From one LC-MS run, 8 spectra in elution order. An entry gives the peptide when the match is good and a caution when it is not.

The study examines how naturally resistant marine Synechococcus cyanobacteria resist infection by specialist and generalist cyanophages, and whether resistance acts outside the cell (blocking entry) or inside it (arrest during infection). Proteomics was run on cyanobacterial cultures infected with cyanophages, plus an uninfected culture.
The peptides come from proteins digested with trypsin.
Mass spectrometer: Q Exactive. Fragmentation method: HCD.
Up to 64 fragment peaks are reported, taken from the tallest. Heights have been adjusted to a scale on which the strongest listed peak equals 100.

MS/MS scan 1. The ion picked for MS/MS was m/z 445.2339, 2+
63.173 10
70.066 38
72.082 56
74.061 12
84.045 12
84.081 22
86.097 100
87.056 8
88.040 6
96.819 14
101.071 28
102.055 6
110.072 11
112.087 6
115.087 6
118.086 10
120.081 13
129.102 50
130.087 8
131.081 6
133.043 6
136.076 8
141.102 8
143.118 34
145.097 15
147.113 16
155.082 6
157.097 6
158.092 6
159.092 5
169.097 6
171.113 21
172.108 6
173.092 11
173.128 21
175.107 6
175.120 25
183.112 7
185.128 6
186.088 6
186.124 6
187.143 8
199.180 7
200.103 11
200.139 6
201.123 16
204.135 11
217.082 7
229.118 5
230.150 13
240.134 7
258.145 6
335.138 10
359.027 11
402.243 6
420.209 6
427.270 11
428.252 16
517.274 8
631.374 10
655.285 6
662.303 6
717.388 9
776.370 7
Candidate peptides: no confident match

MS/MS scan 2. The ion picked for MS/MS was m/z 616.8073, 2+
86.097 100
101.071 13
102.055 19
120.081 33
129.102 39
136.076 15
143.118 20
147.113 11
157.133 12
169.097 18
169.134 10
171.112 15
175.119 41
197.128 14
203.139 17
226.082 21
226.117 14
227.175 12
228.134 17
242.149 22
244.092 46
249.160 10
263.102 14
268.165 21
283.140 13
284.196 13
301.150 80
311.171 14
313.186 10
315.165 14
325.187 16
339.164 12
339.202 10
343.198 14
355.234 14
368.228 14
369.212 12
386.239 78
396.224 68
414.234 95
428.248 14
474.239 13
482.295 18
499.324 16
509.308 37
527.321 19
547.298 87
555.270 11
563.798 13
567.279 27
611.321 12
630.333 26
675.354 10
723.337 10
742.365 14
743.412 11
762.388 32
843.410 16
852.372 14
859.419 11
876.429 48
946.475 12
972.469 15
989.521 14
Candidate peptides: no reliable match

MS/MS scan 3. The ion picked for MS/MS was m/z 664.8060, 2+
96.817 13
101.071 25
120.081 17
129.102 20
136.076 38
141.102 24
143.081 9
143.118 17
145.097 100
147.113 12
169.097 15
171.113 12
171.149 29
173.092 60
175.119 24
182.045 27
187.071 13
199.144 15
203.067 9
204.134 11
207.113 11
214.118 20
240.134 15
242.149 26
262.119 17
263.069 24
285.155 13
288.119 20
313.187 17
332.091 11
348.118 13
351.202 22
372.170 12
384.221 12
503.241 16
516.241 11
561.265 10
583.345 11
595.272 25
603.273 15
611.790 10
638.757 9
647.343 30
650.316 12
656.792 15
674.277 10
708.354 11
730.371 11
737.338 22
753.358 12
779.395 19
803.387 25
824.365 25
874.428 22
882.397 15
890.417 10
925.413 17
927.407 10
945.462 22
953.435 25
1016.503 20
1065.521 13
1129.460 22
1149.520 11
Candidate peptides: unknown

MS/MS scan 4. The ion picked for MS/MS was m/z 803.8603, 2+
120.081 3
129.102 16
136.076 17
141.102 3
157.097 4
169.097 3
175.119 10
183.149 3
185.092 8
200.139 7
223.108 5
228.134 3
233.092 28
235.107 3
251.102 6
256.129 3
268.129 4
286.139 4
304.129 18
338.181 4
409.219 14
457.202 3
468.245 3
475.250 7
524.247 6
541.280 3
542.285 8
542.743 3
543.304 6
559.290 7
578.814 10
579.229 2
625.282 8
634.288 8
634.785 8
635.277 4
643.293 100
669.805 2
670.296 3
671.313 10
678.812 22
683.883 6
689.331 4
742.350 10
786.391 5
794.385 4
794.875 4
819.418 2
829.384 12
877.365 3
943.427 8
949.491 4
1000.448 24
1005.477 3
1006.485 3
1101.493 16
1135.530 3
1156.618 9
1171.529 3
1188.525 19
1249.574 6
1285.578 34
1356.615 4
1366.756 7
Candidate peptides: unassigned

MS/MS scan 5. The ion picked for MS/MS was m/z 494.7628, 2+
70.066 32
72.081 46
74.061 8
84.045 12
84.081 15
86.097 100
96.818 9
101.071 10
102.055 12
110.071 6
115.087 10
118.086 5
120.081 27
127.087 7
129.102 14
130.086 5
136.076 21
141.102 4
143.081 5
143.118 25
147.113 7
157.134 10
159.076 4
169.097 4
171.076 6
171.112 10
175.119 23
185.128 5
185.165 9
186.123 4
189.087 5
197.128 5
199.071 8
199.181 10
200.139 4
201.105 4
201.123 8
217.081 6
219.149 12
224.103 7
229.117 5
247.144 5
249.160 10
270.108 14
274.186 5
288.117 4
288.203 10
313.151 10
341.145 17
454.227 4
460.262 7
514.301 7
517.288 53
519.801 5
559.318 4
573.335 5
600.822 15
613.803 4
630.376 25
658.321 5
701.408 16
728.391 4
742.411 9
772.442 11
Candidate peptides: unidentified

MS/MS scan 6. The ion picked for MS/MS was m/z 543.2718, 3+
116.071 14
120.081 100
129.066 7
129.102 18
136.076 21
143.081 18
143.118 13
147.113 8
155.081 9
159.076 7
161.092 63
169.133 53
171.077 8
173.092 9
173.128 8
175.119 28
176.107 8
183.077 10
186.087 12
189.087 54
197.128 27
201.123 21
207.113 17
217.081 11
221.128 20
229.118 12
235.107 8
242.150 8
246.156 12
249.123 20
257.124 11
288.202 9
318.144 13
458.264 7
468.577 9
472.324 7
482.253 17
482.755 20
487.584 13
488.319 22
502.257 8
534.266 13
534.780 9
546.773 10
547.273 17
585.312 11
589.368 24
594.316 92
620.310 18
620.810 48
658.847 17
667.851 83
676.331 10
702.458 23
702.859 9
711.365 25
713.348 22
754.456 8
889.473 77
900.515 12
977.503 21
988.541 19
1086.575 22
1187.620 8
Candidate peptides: unknown

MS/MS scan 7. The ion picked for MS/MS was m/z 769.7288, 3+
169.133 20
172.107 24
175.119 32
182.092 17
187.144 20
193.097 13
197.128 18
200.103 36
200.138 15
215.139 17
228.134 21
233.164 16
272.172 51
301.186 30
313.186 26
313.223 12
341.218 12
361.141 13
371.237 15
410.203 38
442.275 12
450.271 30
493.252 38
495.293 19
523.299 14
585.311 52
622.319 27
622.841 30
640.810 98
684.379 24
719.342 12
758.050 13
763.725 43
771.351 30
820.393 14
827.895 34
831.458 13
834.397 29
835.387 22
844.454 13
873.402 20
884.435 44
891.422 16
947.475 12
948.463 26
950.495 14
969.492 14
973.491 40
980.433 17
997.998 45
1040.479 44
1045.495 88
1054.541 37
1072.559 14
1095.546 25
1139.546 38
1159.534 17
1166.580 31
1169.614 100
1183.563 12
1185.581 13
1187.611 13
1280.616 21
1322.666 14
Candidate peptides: no confident match

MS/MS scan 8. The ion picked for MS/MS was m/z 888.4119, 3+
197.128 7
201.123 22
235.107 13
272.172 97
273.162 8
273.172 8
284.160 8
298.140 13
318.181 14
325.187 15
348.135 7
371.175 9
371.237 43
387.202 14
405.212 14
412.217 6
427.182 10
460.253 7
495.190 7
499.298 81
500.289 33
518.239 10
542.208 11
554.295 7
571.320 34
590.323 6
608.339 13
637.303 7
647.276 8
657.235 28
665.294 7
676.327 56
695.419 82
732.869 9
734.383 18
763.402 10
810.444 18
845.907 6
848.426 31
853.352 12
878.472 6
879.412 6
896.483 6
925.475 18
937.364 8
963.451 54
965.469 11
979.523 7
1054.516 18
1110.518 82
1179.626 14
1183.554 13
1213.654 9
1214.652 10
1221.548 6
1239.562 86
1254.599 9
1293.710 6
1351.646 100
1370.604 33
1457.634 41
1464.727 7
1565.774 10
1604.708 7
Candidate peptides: none found
Part of the spectrum fits: GIFSMEFDNYAEVPR [z=2] - y2+ 272.172, b3+ 318.181, b4+ 405.212, y5+ 571.320, b6+ 665.294, y6+ 734.383, y7+ 848.426, y8+ 963.451, y9+ 1110.518, y10+ 1239.562, y11+ 1370.604, y12+ 1457.634, y13+ 1604.708